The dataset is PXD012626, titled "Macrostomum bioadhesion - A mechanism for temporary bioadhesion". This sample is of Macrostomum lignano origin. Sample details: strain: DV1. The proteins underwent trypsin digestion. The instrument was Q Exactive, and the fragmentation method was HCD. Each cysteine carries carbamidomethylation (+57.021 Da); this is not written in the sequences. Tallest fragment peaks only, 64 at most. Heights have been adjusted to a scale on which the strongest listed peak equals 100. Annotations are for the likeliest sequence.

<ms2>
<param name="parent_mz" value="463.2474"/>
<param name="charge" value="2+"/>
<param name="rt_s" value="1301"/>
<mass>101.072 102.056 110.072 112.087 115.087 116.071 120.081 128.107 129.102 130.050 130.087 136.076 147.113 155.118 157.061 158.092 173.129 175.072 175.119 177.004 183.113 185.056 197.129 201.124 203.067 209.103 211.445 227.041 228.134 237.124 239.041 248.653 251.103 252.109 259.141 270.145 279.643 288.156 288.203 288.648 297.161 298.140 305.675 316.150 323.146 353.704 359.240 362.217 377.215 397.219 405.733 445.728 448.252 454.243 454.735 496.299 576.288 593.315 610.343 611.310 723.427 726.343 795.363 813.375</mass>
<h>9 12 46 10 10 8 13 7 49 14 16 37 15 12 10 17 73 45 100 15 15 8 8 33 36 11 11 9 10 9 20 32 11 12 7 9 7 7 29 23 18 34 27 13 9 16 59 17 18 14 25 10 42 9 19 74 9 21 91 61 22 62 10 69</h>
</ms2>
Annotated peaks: y1 at 175.12; y2 at 288.20; y3 at 359.24; y4 at 496.30; y4++ at 248.65; y5 at 610.34; y5++ at 305.68; y6 at 723.43; y6++ at 362.22; y7++ at 405.73; b2 at 203.07; b3 at 316.15; y1-NH3 at 158.09; y5-NH3 at 593.32; y5-NH3++ at 297.16; y6-NH3++ at 353.70; y7-NH3++ at 397.22; b2-H2O at 185.06; b3-H2O at 298.14; a2 at 175.07; a3 at 288.16; precursor-H2O++ at 454.24; precursor-NH3++ at 454.74; internal-SL-CO at 173.13; internal-SL-H2O at 183.11; internal-SL at 201.12; internal-HA at 209.10; internal-LN at 228.13; internal-NH at 252.11; internal-NHA at 323.15; imm(H) at 110.07; imm(R-NH3) at 112.09
Likeliest peptide: DSLNHALR
How sure: 0.99
Mods: none
Formula: C38H64N14O13
Calculated monoisotopic mass: 924.4777 Da
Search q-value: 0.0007
Measured neutral mass: 924.480 Da